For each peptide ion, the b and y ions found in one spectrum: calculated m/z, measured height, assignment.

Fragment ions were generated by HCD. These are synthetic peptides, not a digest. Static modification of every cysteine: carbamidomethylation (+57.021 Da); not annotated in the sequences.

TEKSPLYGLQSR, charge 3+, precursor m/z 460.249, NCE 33
175.119 28 y1+
231.098 7 b2+
262.151 10 y2+
272.142 8 b5++
359.193 7 b3+
362.193 6 y6++
390.210 36 y3+
446.225 15 b4+
503.294 16 y4+
543.277 13 b5+
560.315 100 y5+
656.361 24 b6+
723.378 62 y6+

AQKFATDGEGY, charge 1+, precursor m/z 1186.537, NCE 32
200.103 52 b2+
328.198 29 b3+
475.266 100 b4+
546.303 67 b5+
641.241 13 y6+
762.378 37 b7+
859.347 12 y8+
948.442 23 b9+
987.442 47 y9+

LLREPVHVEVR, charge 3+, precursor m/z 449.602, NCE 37
175.119 46 y1+
227.175 4 b2+
256.663 9 b4++
274.187 86 y2+
305.190 11 b5++
320.182 44 y5++
383.277 20 b3+
403.230 49 y3+
418.243 3 y7++
423.253 12 b7++
472.787 2 b8++
502.298 100 y4+
512.319 48 b4+
537.309 2 b9++
560.815 4 y9++
609.372 20 b5+
617.357 8 y10++
639.357 49 y5+
708.440 75 b6+
738.426 5 y6+
835.478 8 y7+
845.499 5 b7+
964.521 3 y8+

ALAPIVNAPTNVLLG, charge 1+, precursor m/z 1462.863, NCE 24
466.302 2 b5+
565.371 8 b6+
679.414 10 b7+
713.419 77 y7+
750.451 70 b8+
784.456 31 y8+
898.499 22 y9+
948.551 8 b10+
997.568 15 y10+
1062.594 14 b11+
1161.663 100 b12+
1207.704 46 y12+
1274.747 56 b13+
1278.742 22 y13+
1387.831 78 b14+

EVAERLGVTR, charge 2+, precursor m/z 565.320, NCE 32
175.119 100 y1+
229.118 30 b2+
276.167 14 y2+
300.155 8 b3+
351.224 40 y6++
375.235 6 y3+
415.746 4 y7++
429.198 3 b4+
432.257 47 y4+
451.264 12 y8++
500.799 58 y9++
545.341 56 y5+

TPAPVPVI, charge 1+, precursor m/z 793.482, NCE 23
199.108 2 b2+
270.145 4 b3+
328.223 38 y3+
367.198 4 b4+
427.292 1 y4+
466.266 100 b5+
524.344 44 y5+
563.319 2 b6+
595.381 15 y6+
662.387 31 b7+
692.434 3 y7+

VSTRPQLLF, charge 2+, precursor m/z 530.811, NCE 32
166.086 52 y1+
187.108 8 b2+
279.170 19 y2+
335.188 22 b6++
391.730 27 b7++
444.257 12 b4+
448.272 9 b8++
541.309 1 b5+
617.366 2 y5+
669.368 46 b6+
773.467 2 y6+
782.452 100 b7+
874.515 14 y7+
895.536 34 b8+
961.547 17 y8+

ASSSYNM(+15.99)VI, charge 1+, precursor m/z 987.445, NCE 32
378.206 42 y3+
492.249 36 y4+
496.204 16 b5+
610.247 46 b6+
757.282 100 b7+
856.351 18 b8+

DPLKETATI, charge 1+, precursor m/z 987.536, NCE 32
213.087 57 b2+
233.150 7 y2+
326.171 89 b3+
454.266 55 b4+
583.309 100 b5+
662.372 66 y6+
684.356 55 b6+
755.393 63 b7+
775.456 7 y7+
856.441 40 b8+
872.509 65 y8+